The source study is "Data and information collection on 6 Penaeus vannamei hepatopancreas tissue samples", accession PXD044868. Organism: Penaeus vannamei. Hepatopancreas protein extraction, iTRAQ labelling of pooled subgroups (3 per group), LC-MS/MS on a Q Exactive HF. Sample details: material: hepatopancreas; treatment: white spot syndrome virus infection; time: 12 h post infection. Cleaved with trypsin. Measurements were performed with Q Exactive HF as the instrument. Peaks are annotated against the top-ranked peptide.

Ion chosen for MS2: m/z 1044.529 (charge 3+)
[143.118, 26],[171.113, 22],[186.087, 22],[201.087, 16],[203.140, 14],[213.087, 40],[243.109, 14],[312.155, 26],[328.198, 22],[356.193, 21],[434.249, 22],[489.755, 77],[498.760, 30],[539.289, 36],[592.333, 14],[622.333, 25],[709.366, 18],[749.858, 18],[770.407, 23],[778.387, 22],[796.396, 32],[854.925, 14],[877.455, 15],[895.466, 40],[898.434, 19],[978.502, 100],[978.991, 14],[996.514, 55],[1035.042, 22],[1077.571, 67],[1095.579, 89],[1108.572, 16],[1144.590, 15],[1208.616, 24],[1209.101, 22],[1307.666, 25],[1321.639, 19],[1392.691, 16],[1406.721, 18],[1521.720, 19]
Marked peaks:
143.118: int(GL-CO)
171.113: int(GL)
186.087: int(AGG)
201.087: int(AE)
203.140: y2
213.087: int(PD)
243.109: int(GGAG)
312.155: int(VPD)
622.333: b3
709.366: b4
778.387: b5-H2O
796.396: b5
877.455: b6-H2O
895.466: b6
898.434: y11-H2O
978.502: b16^2
996.514: b7
1035.042: b17^2
1077.571: b8-H2O
1095.579: b8
1108.572: b18^2
1208.616: b20^2
1307.666: b10
1406.721: b11
Matches:
- [+304.2054]-STESSVTVPDVPSIHDLFAEAEAGGAGLA - probable, 90%
Mods: an iTRAQ 8-plex tag on the N-terminus | Theoretical neutral mass: 3130.5613 Da | Intensity explained: 67% | Cleavages seen: 13 of 28 | Measured neutral mass: 3130.565 Da | Termini: one end was not made by the enzyme